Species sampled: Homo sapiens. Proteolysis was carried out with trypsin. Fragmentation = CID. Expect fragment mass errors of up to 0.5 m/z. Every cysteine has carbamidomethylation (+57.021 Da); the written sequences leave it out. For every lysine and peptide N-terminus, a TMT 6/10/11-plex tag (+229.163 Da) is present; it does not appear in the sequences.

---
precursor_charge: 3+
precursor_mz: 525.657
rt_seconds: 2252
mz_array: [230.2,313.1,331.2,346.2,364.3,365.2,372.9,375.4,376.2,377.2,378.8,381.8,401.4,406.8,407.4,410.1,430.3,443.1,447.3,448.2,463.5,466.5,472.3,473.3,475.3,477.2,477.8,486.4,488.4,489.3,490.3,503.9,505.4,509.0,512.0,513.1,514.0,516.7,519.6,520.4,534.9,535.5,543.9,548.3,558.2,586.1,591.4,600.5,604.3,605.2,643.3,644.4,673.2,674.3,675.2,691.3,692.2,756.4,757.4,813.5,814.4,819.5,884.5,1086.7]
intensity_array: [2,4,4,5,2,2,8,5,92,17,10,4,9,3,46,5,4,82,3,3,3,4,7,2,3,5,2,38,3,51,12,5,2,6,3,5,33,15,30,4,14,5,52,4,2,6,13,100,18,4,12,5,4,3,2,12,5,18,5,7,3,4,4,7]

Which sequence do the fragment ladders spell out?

Taking the precursor at m/z 525.657 with its charge of 3+, we get a neutral mass of 1573.949 Da.

y series, read from the C-terminus, beginning at water plus a proton (19.018):
y1 376.2: +357.2 = K(+229.16)
y2 489.3: +113.1 = L/I
y3 604.3: +115.0 = D
y4 691.3: +87.0 = S
y? 819.5: +128.2 = tentatively Q, or A + G, order unknown
From: last y ion; to: whole peptide (MH+); difference: 755.5 = a gap of unknown composition

b-ion ladder, read starting at the N-terminus, from a single proton (1.007):
b1 331.2: +330.2 = T with the terminal +229.16
b2 430.3: +99.1 = V
b4 643.3: +213.0 = tentatively G + R, or N + V, order unknown
b5 756.4: +113.1 = L/I
b6 813.5: +57.1 = G
b7 884.5: +71.0 = A
b9 1086.7: +202.2 = tentatively A + M, or D + S, or T + T, order unknown
Spacing between the final b ion and MH+ minus water: 470.2 = tentatively K(+229.16) + L/I, order unknown

These steps get as far as TV[213.0 Da]LGASDLK, leaving the gaps open. Each L may be isoleucine.

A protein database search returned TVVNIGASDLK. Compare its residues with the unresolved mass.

- VN: calculated 213.111, observed 213.0
Calculated mass 1573.945 Da; observed 1573.949 Da.

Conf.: very strong, 99%
Assignments:
- 600.5: b10++
- 376.2: y1
- 443.1: b7++
- 543.9: b9++
- 489.3: y2
- 407.4: b6++
- 486.4: b8++
- 519.6: p-H2O+++
- 604.3: y3
- 756.4: b5
- 377.2: y1 13C
- 534.9: b9-H2O++
- 591.4: b10-H2O++
- 490.3: y2 13C
- 691.3: y4
- 643.3: b4
- 378.8: b5++
- 401.4: y6-H2O++
- 472.3: y2-NH3
- 813.5: b6
- 1086.7: b9
- 757.4: b5 13C
- 644.4: b4 13C
- 692.2: y4 13C
- 605.2: y3 13C
- 819.5: y6
- 430.3: b2
- 331.2: b1
- 381.8: y5++
- 884.5: b7
- 814.4: b6 13C
- 473.3: y2-NH3 13C